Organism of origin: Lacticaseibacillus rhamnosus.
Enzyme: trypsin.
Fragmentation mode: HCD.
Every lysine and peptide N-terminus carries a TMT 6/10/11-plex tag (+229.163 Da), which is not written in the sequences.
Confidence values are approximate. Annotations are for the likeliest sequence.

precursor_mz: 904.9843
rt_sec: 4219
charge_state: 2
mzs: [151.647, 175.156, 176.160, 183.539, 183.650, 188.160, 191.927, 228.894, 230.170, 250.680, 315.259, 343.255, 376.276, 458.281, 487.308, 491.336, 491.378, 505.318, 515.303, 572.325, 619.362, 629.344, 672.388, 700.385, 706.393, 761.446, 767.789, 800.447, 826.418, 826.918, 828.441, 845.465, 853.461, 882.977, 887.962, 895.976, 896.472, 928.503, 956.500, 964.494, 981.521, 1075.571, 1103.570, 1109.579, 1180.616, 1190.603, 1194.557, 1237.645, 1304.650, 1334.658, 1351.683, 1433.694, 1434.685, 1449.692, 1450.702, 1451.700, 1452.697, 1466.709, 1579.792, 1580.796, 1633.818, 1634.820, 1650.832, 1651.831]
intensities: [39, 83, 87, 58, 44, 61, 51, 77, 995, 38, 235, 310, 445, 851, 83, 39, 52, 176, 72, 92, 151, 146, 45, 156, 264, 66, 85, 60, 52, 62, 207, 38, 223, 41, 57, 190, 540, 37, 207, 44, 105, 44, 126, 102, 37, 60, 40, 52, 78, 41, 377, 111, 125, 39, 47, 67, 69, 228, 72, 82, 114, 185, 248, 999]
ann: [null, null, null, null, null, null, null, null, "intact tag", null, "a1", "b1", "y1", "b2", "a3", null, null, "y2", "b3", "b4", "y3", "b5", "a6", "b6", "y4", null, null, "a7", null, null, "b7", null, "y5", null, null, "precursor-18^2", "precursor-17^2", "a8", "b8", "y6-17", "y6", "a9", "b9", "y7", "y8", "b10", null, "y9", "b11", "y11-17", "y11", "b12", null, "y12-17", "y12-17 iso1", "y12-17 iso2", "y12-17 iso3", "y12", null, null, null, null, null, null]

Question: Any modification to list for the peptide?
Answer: No reportable modification.

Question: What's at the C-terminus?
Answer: K, lysine.

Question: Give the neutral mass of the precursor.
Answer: Mass (neutral) 1807.954 Da, computed as (m/z − 1.00728) × 2.

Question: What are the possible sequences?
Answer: IDGGGAQQFSNEK
Probability: 0.99

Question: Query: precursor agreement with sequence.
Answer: With a calculated m/z of 904.9808, the error comes to +3.9 ppm.

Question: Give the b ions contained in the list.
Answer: b1, b2, b3, b4, b5, b6, b7, b8, b9, b10, b11 and b12.

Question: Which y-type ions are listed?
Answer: y1, y2, y3, y4, y5, y6, y7, y8, y9, y11 and y12.